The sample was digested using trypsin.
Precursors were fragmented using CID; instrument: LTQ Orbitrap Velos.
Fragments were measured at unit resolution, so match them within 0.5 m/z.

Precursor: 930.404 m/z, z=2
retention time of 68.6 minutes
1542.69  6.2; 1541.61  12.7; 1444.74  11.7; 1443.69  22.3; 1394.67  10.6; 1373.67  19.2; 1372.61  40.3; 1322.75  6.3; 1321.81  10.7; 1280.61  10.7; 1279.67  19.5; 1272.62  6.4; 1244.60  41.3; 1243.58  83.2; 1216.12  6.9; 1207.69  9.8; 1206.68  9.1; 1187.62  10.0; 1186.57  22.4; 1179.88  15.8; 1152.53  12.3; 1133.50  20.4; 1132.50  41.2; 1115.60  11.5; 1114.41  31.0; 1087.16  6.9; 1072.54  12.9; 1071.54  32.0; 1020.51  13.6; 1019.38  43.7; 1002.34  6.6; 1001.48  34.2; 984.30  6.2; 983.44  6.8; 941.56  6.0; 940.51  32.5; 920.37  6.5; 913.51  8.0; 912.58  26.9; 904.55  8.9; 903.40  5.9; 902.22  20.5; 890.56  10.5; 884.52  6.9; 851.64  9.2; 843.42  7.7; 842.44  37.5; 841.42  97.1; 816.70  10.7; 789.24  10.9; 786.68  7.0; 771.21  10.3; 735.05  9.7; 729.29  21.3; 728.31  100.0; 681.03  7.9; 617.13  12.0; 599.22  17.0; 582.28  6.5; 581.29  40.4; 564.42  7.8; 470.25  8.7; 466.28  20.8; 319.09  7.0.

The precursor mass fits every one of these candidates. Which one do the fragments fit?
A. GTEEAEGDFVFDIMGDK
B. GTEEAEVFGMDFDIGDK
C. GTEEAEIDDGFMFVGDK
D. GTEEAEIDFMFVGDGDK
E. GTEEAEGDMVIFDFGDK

E, GTEEAEGDMVIFDFGDK. How many b and y ions match? 12 for A, 12 for B, 10 for C, 9 for D and 23 for E.

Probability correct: 0.99
Interpreted peaks: 319.09 is y3 | 466.28 is y4 | 581.29 is y5 | 728.31 is y6 | 841.42 is y7 | 940.51 is y8 | 1071.54 is y9 | 1186.57 is y10 | 1243.58 is y11 | 1372.61 is y12 | 1443.69 is y13 | 851.64 is y15++ | 617.13 is b6 | 789.24 is b8 | 920.37 is b9 | 1019.38 is b10 | 1132.50 is b11 | 1279.67 is b12 | 1394.67 is b13 | 1541.61 is b14 | 470.25 is b5-H2O | 599.22 is b6-H2O | 771.21 is b8-H2O | 1001.48 is b10-H2O | 1114.41 is b11-H2O | 902.22 is y16++ or b9-H2O | 582.28 is y5 isotope | 729.29 is y6 isotope | 842.44 is y7 isotope | 941.56 is y8 isotope | 1002.34 is b10-H2O isotope | 1020.51 is b10 isotope | 1072.54 is y9 isotope | 1115.60 is b11-H2O isotope | 1133.50 is b11 isotope | 1187.62 is y10 isotope | 1244.60 is y11 isotope | 1280.61 is b12 isotope | 1373.67 is y12 isotope | 1444.74 is y13 isotope | 1542.69 is b14 isotope